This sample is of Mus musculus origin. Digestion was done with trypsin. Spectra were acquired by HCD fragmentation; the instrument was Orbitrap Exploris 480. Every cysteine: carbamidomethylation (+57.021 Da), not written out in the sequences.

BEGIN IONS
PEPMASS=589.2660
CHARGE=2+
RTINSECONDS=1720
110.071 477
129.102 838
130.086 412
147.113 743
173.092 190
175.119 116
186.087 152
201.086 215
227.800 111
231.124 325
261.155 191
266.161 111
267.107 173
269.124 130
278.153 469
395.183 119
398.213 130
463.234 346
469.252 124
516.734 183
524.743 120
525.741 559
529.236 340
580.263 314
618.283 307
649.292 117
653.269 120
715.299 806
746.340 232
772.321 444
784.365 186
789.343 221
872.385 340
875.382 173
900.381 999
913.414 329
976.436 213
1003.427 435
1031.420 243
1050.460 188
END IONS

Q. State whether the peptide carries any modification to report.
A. No reportable modification.

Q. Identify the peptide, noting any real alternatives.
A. ERQDADGQMK
Confidence in the match: 99%

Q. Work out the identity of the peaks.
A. 129.102 y1-H2O; 130.086 y1-NH3; 147.113 y1; 186.087 internal GQ; 269.124 b2-NH3; 278.153 y2; 463.234 y4; 524.743 y9^2; 529.236 b4; 580.263 precursor-H2O^2; 649.292 y6; 715.299 b6; 772.321 b7; 872.385 a8; 900.381 b8; 1003.427 a9; 1031.420 b9

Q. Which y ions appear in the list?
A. y1, y2, y4, y6 and y9.